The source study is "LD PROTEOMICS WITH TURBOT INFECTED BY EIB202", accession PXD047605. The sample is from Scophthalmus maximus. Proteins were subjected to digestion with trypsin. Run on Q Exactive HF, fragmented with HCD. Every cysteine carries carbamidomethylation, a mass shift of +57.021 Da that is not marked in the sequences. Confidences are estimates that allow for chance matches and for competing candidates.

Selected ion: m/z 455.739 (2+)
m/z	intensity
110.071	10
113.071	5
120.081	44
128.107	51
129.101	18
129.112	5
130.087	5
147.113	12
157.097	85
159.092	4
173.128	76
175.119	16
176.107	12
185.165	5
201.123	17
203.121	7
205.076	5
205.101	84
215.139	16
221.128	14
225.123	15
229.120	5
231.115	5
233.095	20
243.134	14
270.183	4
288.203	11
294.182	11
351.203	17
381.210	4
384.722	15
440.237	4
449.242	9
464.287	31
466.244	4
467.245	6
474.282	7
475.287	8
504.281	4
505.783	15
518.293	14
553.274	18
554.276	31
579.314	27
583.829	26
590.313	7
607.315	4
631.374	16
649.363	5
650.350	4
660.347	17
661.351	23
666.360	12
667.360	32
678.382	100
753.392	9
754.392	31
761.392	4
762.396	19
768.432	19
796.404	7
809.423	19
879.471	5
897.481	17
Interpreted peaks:
y_1: 147.11
y_2: 294.18
y_3: 351.20
y_4: 464.29
y_5: 579.31
y_6: 678.38
y_7: 809.42
b_2: 233.10
y_1-H2O: 129.10
y_1-NH3: 130.09
y_6-NH3: 661.35
a_2: 205.10
imm(F): 120.08
Call: TMVDLGFK (very strong)
Modifications: none; Calculated mass: 909.4630 Da; Matched intensity: 35%; Residues the ladder does not order: none
Apparently also in the isolation window: TVGVIEHLTEIR, 3+, precursor 456.26. Ions: y_1 175.12, b_2 201.12, y_2 288.20, y_4 518.29, y_5 631.37, y_6 768.43, y_7 897.48